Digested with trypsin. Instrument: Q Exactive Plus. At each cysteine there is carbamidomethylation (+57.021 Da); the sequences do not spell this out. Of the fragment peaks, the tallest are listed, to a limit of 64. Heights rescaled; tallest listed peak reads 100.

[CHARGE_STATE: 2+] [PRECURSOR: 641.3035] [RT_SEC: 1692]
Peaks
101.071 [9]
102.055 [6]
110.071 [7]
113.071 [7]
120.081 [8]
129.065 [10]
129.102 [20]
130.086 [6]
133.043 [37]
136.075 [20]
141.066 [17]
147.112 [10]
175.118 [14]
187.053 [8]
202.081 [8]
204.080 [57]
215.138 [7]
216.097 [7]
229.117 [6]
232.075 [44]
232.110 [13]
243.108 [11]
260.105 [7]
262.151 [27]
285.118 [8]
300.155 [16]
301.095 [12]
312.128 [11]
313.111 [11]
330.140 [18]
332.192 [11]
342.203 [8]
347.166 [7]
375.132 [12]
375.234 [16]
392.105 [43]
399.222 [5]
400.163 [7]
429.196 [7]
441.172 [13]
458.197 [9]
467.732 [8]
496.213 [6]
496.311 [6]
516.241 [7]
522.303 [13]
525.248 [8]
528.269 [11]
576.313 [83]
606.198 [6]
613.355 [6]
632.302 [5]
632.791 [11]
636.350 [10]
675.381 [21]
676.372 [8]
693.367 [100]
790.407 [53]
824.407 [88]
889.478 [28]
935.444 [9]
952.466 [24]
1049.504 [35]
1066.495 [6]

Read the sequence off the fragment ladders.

The 2+ precursor at m/z 641.3035 corresponds to a neutral mass of 1280.592 Da.

y series | from C-terminus | start H2O + H+ (19.018):
y1 175.118: +156.100 = R
y2 262.151: +87.033 = S
y3 375.234: +113.083 = L/I
y4 522.303: +147.069 = F
y5 636.350: +114.047 = N
y6 693.367: +57.017 = G
y7 824.407: +131.040 = M
y8 952.466: +128.059 = Q
y9 1066.495: +114.029 = N
Taking the last y ion from MH+ leaves 215.10 = possibly N + T, or Q + S (order not shown)

Stepping through the b ions from the N-terminus, beginning from a proton (1.007):
b 129.065: +128.058 = possibly Q, or A + G (order not shown)
b 216.097: +87.032 = S
b 330.140: +114.043 = N
b 458.197: +128.057 = Q

Sequence with mass gaps: <gap 128.058>SNQMGNFLSR. L = Leu or Ile.

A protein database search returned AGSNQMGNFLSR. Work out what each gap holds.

- AG: calculated 128.059, observed 128.058
Whole peptide: calculated 1280.593 Da, measured 1280.592.

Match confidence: 99%
Peak labels: {"101.071": "a2", "120.081": "imm F", "129.065": "b2", "175.118": "y1", "202.081": "internal SN", "216.097": "b3", "232.110": "internal QM-CO", "243.108": "internal NQ", "260.105": "internal QM", "262.151": "y2", "312.128": "b4-H2O", "313.111": "b4-NH3", "330.140": "b4", "375.234": "y3", "441.172": "b5-NH3", "458.197": "b5", "467.732": "y8-H2O²⁺", "522.303": "y4", "525.248": "y9-NH3²⁺", "632.302": "precursor-H2O²⁺", "632.791": "precursor-NH3²⁺", "636.350": "y5", "693.367": "y6", "824.407": "y7", "935.444": "y8-NH3", "952.466": "y8", "1066.495": "y9"}